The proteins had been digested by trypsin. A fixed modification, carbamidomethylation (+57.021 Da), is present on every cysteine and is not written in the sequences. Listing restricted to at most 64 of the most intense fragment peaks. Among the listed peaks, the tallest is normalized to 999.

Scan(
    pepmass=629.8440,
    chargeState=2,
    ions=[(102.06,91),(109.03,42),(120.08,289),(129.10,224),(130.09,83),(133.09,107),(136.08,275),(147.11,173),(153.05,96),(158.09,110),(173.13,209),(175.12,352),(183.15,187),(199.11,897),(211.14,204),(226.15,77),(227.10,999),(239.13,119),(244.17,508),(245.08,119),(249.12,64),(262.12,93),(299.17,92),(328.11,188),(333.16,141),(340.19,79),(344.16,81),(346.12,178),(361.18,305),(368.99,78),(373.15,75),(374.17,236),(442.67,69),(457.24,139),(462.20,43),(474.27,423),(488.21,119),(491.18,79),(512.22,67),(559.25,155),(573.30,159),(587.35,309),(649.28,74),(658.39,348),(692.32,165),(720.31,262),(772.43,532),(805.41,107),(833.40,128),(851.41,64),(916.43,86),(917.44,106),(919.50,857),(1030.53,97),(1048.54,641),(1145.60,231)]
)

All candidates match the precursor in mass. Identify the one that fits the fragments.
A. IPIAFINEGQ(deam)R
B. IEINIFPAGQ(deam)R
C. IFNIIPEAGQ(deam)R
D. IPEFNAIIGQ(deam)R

D: IPEFNAIIGQ(deam)R.

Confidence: 0.98
Fragment ions:
- 175.12: y_1
- 361.18: y_3
- 474.27: y_4
- 587.35: y_5
- 658.39: y_6
- 772.43: y_7
- 919.50: y_8
- 1048.54: y_9
- 1145.60: y_10
- 573.30: y_10^2
- 211.14: b_2
- 340.19: b_3
- 158.09: y_1-NH3
- 344.16: y_3-NH3
- 457.24: y_4-NH3
- 1030.53: y_9-H2O
- 183.15: a_2
- 199.11: internal PE-CO
- 227.10: internal PE
- 262.12: internal FN
- 299.17: internal NAI
- 333.16: internal FNA
- 374.17: internal PEF
- 462.20: internal EFNA
- 488.21: internal PEFN
- 559.25: internal PEFNA
- 102.06: immonium E
- 120.08: immonium F